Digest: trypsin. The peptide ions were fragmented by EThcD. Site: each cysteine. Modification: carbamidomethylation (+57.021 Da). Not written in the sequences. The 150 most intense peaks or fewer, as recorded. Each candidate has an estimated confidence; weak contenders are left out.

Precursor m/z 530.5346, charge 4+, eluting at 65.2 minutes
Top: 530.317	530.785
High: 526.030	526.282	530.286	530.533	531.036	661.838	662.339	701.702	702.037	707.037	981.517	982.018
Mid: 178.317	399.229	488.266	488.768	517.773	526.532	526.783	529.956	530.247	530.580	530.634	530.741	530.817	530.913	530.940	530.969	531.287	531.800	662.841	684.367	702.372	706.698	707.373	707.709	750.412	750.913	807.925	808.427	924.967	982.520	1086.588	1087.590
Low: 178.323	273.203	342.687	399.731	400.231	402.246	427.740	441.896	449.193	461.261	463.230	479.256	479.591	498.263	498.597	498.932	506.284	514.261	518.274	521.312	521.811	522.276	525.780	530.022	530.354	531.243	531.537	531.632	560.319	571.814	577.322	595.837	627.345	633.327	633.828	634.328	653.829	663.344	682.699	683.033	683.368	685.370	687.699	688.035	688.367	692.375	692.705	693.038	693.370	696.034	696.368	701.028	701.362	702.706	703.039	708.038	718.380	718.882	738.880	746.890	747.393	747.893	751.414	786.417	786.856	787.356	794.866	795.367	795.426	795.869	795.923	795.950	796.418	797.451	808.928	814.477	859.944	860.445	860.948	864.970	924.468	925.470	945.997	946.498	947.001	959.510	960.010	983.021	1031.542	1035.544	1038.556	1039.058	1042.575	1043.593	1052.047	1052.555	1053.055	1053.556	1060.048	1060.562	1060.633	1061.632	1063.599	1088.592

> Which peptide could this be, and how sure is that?
RVEELGIGTNEGVKDLYAR (99%)

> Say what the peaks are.
c2 = 273.203 | b6^2+ = 342.687 | b7^2+ = 399.229 | b7^2+ isotope = 399.731 | b7^2+ 2nd isotope = 400.231 | c3 = 402.246 | b8^2+ = 427.740 | y8^2+ = 461.261 | y13^3+ = 479.256 | y13^3+ isotope = 479.591 | y14^3+ = 498.263 | y14^3+ isotope = 498.597 | y14^3+ 2nd isotope = 498.932 | z4 = 506.284 | b4 = 514.261 | z9^2+ = 517.773 | z9^2+ isotope = 518.274 | y9^2+ = 525.780 | p-H2O^4+ = 526.030 | p-NH3^4+ = 526.282 | p-NH3^4+ isotope = 526.532 | p-NH3^4+ 2nd isotope = 526.783 | p^4+ = 530.533 | b5 = 627.345 | y11^2+ = 633.327 | y11^2+ isotope = 633.828 | y11^2+ 2nd isotope = 634.328 | z12^2+ = 653.829 | y12^2+ = 661.838 | y12^2+ isotope = 662.339 | y12^2+ 2nd isotope = 662.841 | y12^2+ 3rd isotope = 663.344 | b6 = 684.367 | b6 isotope = 685.370 | y13^2+ = 718.380 | y13^2+ isotope = 718.882 | z14^2+ = 738.880 | y14^2+ = 746.890 | y14^2+ isotope = 747.393 | y14^2+ 2nd isotope = 747.893 | c14^2+ = 750.412 | c14^2+ isotope = 750.913 | c14^2+ 2nd isotope = 751.414 | z15^2+ = 795.426 | z15^2+ isotope = 795.923 | z15^2+ 2nd isotope = 796.418 | b7 = 797.451 | c15^2+ = 807.925 | c15^2+ isotope = 808.427 | c15^2+ 2nd isotope = 808.928 | c7 = 814.477 | z16^2+ = 859.944 | z16^2+ isotope = 860.445 | z16^2+ 2nd isotope = 860.948 | z17^2+ = 924.468 | z17^2+ isotope = 924.967 | z17^2+ 2nd isotope = 925.470 | c17^2+ = 945.997 | c17^2+ isotope = 946.498 | c17^2+ 2nd isotope = 947.001 | c18^2+ = 981.517 | c18^2+ isotope = 982.018 | c18^2+ 2nd isotope = 982.520 | c18^2+ 3rd isotope = 983.021 | z9+H = 1035.544 | c10 = 1086.588 | c10 isotope = 1087.590 | c10 2nd isotope = 1088.592

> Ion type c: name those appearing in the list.
c2, c3, c7, c10, c14, c15, c17 and c18.

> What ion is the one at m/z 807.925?
That peak, m/z 807.925, is c15^2+: the first 15 residues (RVEELGIGTNEGVKD), charge 2+.

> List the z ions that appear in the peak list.
z4, z9, z12, z14, z15, z16 and z17.

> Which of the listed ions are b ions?
b4, b5, b6, b7 and b8.